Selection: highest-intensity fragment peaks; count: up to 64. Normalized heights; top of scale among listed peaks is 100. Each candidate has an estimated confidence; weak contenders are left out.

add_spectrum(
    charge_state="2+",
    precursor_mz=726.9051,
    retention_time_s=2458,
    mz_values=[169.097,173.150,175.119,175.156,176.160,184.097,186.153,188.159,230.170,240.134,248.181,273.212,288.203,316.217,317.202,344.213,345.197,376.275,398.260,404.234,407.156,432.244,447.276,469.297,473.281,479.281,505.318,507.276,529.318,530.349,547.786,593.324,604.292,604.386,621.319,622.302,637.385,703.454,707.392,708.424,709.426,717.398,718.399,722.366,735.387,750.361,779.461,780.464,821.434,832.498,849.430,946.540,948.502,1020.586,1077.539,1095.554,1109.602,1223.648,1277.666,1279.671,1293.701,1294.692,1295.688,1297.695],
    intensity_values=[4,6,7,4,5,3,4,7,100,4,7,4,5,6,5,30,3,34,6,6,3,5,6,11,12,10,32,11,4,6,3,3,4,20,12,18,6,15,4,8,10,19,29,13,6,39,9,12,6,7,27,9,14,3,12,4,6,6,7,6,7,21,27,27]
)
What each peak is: whole tag = 230.17 | a1 = 316.22 | b1 = 344.21 | y1 = 376.28 | int(YNE) = 407.16 | a2 = 479.28 | y2 = 505.32 | b2 = 507.28 | a3 = 593.32 | b3-NH3 = 604.29 | y3 = 604.39 | b3 = 621.32 | y4 = 703.45 | parent-NH3^2 = 718.40 | a4 = 722.37 | b4 = 750.36 | a5 = 821.43 | y5 = 832.50 | b5 = 849.43 | y6 = 946.54 | b6 = 948.50 | b7 = 1077.54 | y7 = 1109.60
Leading candidate: (tmt)-NYNEVVEK(tmt)
Confidence: very high
Precursor error: -4.8 ppm
Intensity explained: 58%
Bonds covered: 7 of 7
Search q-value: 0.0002
Order taken from the database: none

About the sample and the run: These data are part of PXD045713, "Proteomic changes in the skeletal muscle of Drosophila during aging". The analysed material came from Drosophila melanogaster. Sample conditions: run type: fraction series; strain: w1118; material: thorax (skeletal muscle), male; mixed conditions: age 1 week and 8 weeks; fraction: 9. Protease: trypsin. Mass spectrometer Orbitrap Fusion, fragmentation HCD.